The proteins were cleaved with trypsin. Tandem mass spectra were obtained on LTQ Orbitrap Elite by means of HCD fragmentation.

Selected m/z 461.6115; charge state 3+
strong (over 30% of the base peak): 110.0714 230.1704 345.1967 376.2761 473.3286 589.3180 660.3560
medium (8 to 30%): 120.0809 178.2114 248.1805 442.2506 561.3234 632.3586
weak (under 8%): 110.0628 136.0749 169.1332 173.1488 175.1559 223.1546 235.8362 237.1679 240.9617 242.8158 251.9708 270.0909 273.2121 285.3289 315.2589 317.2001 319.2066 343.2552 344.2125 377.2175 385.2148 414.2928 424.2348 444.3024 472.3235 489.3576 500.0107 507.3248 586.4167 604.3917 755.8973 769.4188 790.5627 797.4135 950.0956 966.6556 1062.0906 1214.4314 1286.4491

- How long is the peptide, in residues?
  8 residues.

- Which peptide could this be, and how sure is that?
  [TMT6plex]-DPFAHLPK[TMT6plex] [very strong, 99%]

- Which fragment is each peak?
  H immonium = 110.0714 | y2 = 473.3286 | b4 = 660.3560 | whole tag = 230.1704 | b3 = 589.3180 | y1 = 376.2761 | b1 = 345.1967 | a4 = 632.3586 | F immonium = 120.0809 | a3 = 561.3234 | b2 = 442.2506 | y2^2 = 237.1679 | a5 = 769.4188 | y3 = 586.4167 | b5 = 797.4135 | b2-18 = 424.2348 | a1 = 317.2001

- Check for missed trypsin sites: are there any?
  There are none.

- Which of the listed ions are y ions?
  y1, y2 and y3.

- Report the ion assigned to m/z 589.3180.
  Identity of m/z 589.3180: b3 - the first 3 residues (DPF), charge 1+.